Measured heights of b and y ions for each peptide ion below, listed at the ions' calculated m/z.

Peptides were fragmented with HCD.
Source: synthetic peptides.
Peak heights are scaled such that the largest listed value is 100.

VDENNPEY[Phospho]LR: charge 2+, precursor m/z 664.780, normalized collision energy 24
175.119 / 7 [y1], 215.103 / 16 [b2], 288.203 / 11 [y2]
344.145 / 8 [b3], 379.168 / 7 [y5^2], 458.188 / 7 [b4]
493.211 / 1 [y7^2], 531.233 / 10 [y3], 557.732 / 14 [y8^2]
572.231 / 23 [b5], 615.245 / 8 [y9^2], 660.275 / 5 [y4]
757.328 / 100 [y5], 871.371 / 21 [y6], 985.414 / 14 [y7]
1041.356 / 1 [b8], 1114.456 / 8 [y8], 1229.483 / 4 [y9]

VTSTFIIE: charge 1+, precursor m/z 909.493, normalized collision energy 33
148.060 / 8 [y1], 201.123 / 66 [b2], 261.145 / 36 [y2]
288.155 / 6 [b3], 389.203 / 28 [b4], 521.297 / 5 [y4]
536.271 / 100 [b5], 649.356 / 45 [b6], 762.440 / 5 [b7]

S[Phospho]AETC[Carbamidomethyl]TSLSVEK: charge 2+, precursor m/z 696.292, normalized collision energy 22
147.113 / 6 [y1], 239.043 / 14 [b2], 276.155 / 14 [y2]
368.085 / 30 [b3], 375.224 / 7 [y3], 462.256 / 23 [y4]
469.133 / 8 [b4], 512.753 / 11 [y9^2], 575.340 / 7 [y5]
577.274 / 12 [y10^2], 629.164 / 3 [b5], 662.372 / 18 [y6]
730.211 / 2 [b6], 763.420 / 30 [y7], 923.450 / 43 [y8]
1024.498 / 100 [y9], 1153.541 / 9 [y10]

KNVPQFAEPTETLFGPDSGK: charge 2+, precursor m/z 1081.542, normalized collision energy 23
204.134 / 8 [y2], 291.166 / 42 [y3], 342.214 / 100 [b3]
503.246 / 38 [y5], 560.267 / 63 [y6], 567.325 / 10 [b5]
707.336 / 18 [y7], 714.393 / 13 [b6], 785.430 / 18 [b7]
910.939 / 86 [y17^2], 914.473 / 76 [b8], 921.468 / 14 [y9]
960.473 / 31 [y18^2], 1017.494 / 49 [y19^2], 1050.510 / 38 [y10]
1248.611 / 77 [y12], 1377.653 / 15 [y13], 1448.690 / 11 [y14]
1820.870 / 14 [y17]

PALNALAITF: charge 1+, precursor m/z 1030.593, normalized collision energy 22
282.181 / 3 [b3], 396.224 / 9 [b4], 467.261 / 20 [b5]
580.345 / 36 [b6], 651.382 / 69 [b7], 749.419 / 2 [y7]
764.466 / 100 [b8], 862.503 / 2 [y8], 865.514 / 41 [b9]

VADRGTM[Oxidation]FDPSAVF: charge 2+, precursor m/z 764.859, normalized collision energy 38
166.086 / 25 [y1], 171.113 / 17 [b2], 265.155 / 22 [y2]
286.140 / 2 [b3], 374.176 / 10 [b7^2], 442.241 / 8 [b4]
447.711 / 2 [b8^2], 499.262 / 2 [b5], 505.224 / 31 [b9^2]
520.277 / 3 [y5], 553.750 / 1 [b10^2], 597.266 / 3 [b11^2]
600.310 / 8 [b6], 747.345 / 20 [b7], 894.414 / 14 [b8]
1009.441 / 100 [b9], 1193.526 / 4 [b11], 1264.563 / 11 [b12]

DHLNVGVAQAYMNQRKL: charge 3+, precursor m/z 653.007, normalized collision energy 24
132.102 / 17 [y1], 253.093 / 92 [b2], 366.177 / 42 [b3]
403.711 / 17 [b8^2], 476.755 / 17 [y7^2], 480.220 / 17 [b4]
503.259 / 17 [b10^2], 512.274 / 8 [y8^2], 576.303 / 8 [y9^2]
579.289 / 25 [b5], 611.822 / 17 [y10^2], 636.310 / 25 [b6]
658.399 / 17 [y5], 689.867 / 50 [y12^2], 735.378 / 25 [b7]
739.401 / 17 [y13^2], 789.440 / 25 [y6], 796.422 / 75 [y14^2]
806.416 / 25 [b8], 852.964 / 100 [y15^2], 952.503 / 17 [y7]
1005.511 / 8 [b10], 1023.540 / 17 [y8]

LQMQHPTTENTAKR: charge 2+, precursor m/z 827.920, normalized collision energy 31
175.119 / 9 [y1], 242.150 / 21 [b2], 373.190 / 7 [b3]
501.249 / 5 [b4], 509.270 / 4 [y9^2], 577.799 / 13 [y10^2]
589.342 / 4 [y5], 638.308 / 25 [b5], 641.829 / 3 [y11^2]
707.349 / 16 [y12^2], 718.384 / 2 [y6], 771.378 / 4 [y13^2]
920.480 / 6 [y8], 1017.532 / 100 [y9], 1066.499 / 2 [b9]
1154.591 / 23 [y10], 1282.650 / 5 [y11], 1413.690 / 6 [y12]
1480.721 / 3 [b13]